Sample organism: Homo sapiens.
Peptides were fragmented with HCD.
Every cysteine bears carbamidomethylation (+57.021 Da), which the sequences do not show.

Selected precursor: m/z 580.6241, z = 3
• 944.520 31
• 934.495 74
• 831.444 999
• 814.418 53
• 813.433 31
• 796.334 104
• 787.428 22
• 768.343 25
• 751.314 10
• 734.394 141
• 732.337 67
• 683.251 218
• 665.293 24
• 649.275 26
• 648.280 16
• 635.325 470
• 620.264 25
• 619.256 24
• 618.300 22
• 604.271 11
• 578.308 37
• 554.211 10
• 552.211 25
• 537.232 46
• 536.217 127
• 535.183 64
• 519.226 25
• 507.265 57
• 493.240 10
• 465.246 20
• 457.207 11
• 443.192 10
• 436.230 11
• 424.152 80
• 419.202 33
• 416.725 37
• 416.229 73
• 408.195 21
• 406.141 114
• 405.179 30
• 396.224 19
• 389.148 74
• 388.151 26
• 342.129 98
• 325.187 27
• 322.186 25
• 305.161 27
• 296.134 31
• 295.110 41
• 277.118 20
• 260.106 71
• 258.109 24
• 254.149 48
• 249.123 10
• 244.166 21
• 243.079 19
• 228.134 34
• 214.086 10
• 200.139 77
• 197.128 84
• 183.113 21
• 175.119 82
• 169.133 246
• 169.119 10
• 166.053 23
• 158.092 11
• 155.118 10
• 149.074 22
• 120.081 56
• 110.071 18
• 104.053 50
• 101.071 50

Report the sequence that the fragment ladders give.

Precursor at m/z 580.6241 and 3+, hence neutral mass 1738.850 Da.

Stepping through the y ions from the C-terminus, beginning from water plus a proton (19.018):
y1 175.119: +156.101 = R
y2 322.186: +147.067 = F
y3 436.230: +114.044 = N
y4 507.265: +71.035 = A
y5 578.308: +71.043 = A
y6 635.325: +57.017 = G
y7 734.394: +99.069 = V
y8 831.444: +97.050 = P
Remaining mass between the last y ion and MH+: 908.41 = an unassigned stretch

The b series goes from the N-terminus, and its starting value is a proton (1.007):
b2 260.106: +259.099 = tentatively C(+57.02) + V, or M + Q, order unknown
b3 389.148: +129.042 = E
b4 536.217: +147.069 = F
b5 683.251: +147.034 = M(+15.99)
b6 796.334: +113.083 = L/I

Joining the ladders at b 796.334 and y 831.444: 113.09 = L/I

Result: <259.099>EFM(+15.99)LLPVGAANFR, incomplete where a mass is shown. L stands for leucine or isoleucine, which have the same mass.

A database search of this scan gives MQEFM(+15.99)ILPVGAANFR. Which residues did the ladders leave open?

Gap 259.099 -> MQ (259.099)
Peptide mass: 1738.853 Da (calculated).

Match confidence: very strong
Peaks accounted for:
101.071: imm(Q)
104.053: imm(M)
120.081: imm(F)
158.092: y1-NH3
169.133: int. PV-CO
175.119: y1
197.128: int. PV
228.134: int. VGA
243.079: b2-NH3
249.123: int. EF-CO
254.149: int. PVG
258.109: int. QE
260.106: b2
277.118: int. EF
295.110: int. FM(+15.99)
305.161: y2-NH3
322.186: y2
325.187: int. PVGA
389.148: b3
396.224: int. PVGAA
405.179: int. QEF
406.141: int. EFM(+15.99)-H2O
408.195: int. FM(+15.99)I
416.229: y8^2
419.202: y3-NH3
424.152: int. EFM(+15.99)
436.230: y3
507.265: y4
536.217: b4
552.211: int. QEFM(+15.99)
578.308: y5
618.300: y6-NH3
619.256: b5-CH4SO
635.325: y6
683.251: b5
732.337: b6-CH4SO
734.394: y7
768.343: a6
796.334: b6
814.418: y8-NH3
831.444: y8